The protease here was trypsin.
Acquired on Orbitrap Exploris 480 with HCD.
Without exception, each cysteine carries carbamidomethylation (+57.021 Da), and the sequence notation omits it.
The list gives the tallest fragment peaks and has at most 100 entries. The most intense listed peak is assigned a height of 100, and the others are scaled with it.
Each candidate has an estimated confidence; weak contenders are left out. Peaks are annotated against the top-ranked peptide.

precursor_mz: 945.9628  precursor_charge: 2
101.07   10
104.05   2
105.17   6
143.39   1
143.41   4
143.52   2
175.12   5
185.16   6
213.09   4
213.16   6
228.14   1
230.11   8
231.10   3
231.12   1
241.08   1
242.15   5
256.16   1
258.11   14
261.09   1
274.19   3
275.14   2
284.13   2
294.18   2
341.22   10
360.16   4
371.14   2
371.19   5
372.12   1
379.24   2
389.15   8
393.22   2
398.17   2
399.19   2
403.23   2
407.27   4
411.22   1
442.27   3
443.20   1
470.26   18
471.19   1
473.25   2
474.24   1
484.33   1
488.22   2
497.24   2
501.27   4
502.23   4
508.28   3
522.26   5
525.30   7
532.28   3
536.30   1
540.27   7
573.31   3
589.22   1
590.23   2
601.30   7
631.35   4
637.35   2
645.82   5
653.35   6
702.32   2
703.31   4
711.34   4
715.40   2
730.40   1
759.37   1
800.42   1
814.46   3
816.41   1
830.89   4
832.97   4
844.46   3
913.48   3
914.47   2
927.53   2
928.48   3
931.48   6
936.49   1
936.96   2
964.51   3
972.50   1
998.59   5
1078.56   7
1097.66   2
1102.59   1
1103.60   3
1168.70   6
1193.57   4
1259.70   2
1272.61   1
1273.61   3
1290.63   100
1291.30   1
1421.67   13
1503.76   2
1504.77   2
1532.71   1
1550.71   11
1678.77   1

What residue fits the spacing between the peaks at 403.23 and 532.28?
Gap: 129.05 | Match: glutamate (E) | Residue mass: 129.04

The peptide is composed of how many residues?
Residues: 16.

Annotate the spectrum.
ion	m/z
y1 +R	175.12
y2 +V	274.19
y3 +E	403.23
y4 +E	532.28
y5 +V	631.35
y6 +V	730.40
y7 +N	844.46
y8 +S	931.48
y9 +F	1078.56
y10 +D	1193.57
y11 +P	1290.63
y11^2+	645.82
y12 +M	1421.67
y12^2+	711.34
y13 +E	1550.71
y14 +Q	1678.77
b2 +VL	213.16
b3 +Q	341.22
b4 +E	470.26
b5 +M	601.30
y8-H2O	913.48
y8-NH3	914.47
y11-H2O	1272.61
y11-NH3	1273.61
y13-H2O	1532.71
y14-H2O^2+	830.89
a2	185.16
a4	442.27
a5	573.31
precursor-H2O^2+	936.96
internal PD	213.09
internal QE-CO	230.11
internal LQ	242.15
internal QE	258.11
internal EM	261.09
internal QEM-H2O	371.14
internal LQE	371.19
internal QEM	389.15
internal LQEM	502.23
imm(Q)	101.07
imm(M)	104.05

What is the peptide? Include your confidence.
VLQEMPDFSNVVEEVR (0.99)
Likely also present: INPADNVAVAIVTLPAGEK (2+, m/z 946.53): b2 228.14, y5 501.27, y8 814.46, y10 998.59, y11 1097.66, y12 1168.70